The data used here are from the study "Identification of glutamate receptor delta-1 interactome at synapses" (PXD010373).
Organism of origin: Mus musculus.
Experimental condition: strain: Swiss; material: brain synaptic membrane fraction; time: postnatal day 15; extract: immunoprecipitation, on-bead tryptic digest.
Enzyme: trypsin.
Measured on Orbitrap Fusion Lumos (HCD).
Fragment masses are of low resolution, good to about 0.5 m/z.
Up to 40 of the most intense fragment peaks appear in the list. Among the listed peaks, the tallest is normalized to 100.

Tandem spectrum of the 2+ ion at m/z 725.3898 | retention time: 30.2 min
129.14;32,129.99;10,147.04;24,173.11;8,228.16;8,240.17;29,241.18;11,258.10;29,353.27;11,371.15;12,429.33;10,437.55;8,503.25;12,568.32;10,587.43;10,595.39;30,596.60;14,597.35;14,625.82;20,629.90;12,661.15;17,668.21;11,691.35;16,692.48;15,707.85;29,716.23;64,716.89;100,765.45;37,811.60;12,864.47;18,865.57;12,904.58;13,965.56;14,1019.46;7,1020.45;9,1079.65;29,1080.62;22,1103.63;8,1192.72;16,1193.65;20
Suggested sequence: EQLNTVGLRYEK
Certainty: confident
Theoretical neutral mass: 1448.7623 Da
Precursor error: +1.9 ppm
Intensity explained: 54%
From protein: Serine/threonine-protein kinase TBK1 (Tbk1, Q9WUN2)
Taxon: Mus musculus
Residues whose order the peaks leave open: G7-L8, R9-E11
Assigned peaks:
  129.14 y1-H2O
  147.04 y1
  240.17 b2-H2O
  258.10 b2
  353.27 b3-H2O
  371.15 b3
  568.32 b5-H2O
  595.39 y4
  661.15 y11²⁺
  691.35 y5-NH3
  716.23 precursor-H2O²⁺
  765.45 y6
  864.47 y7
  865.57 y7 M+1
  965.56 y8
  1079.65 y9
  1080.62 y9 M+1
  1192.72 y10